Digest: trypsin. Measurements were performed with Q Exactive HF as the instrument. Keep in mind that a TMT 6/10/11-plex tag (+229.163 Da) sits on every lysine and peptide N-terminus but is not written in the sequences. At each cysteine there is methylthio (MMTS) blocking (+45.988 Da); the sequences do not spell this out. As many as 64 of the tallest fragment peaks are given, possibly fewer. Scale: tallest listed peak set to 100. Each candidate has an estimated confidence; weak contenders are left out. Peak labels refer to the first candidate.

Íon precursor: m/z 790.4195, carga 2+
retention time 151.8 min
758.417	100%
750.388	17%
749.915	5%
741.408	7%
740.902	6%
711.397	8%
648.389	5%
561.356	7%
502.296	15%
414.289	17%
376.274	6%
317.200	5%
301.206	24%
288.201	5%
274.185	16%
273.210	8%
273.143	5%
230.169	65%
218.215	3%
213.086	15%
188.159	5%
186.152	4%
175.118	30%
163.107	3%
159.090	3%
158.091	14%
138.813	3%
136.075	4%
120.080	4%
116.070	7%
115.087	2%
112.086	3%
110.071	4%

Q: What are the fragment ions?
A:
* 175.118 = y1 +R
* 274.185 = y2 +V
* 502.296 = y4 +VE
* 301.206 = b1 +A
* 414.289 = b2 +L
* 561.356 = b3 +F
* 648.389 = b4 +S
* 158.091 = y1-17
* 273.210 = a1
* 758.417 = parent-64(2+)
* 112.086 = immonium R-17
* 120.080 = immonium F
* 230.169 = intact tag

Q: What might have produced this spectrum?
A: ALFSM[+15.9949]APDVEVR
Posterior probability: 0.99

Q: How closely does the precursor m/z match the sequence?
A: The theoretical value, m/z 790.4212, yields a relative error of -2.2 ppm.

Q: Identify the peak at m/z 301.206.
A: m/z 301.206 represents b1, namely the first residue (A), charge 1+.